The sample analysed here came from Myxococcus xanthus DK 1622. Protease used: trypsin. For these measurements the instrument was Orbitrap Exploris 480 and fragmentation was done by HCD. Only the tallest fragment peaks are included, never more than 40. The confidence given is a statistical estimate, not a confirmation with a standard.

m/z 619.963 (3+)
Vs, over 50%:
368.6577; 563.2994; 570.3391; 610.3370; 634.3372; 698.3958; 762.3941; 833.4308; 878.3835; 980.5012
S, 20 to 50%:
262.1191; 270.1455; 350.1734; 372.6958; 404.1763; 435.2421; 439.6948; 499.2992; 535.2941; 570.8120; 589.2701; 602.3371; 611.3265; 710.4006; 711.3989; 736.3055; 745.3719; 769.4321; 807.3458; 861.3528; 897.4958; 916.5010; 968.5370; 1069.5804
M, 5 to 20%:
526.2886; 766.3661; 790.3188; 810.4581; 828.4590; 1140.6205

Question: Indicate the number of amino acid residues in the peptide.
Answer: Number of residues: 16.

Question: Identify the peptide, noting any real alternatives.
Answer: FNAQQM[+15.9949]AAFAQAQLM[+15.9949]R (prob. 99%)

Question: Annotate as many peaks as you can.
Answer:
ion	m/z
b2	262.1191
y3	435.2421
y4-CH4SO	499.2992
y4	563.2994
y5-CH4SO	570.3391
b5	589.2701
y5	634.3372
y6-CH4SO	698.3958
b6	736.3055
y6-NH3	745.3719
y6	762.3941
y7-CH4SO	769.4321
b7-NH3	790.3188
b7	807.3458
y7	833.4308
b8-NH3	861.3528
b8	878.3835
y8-CH4SO	916.5010
y8	980.5012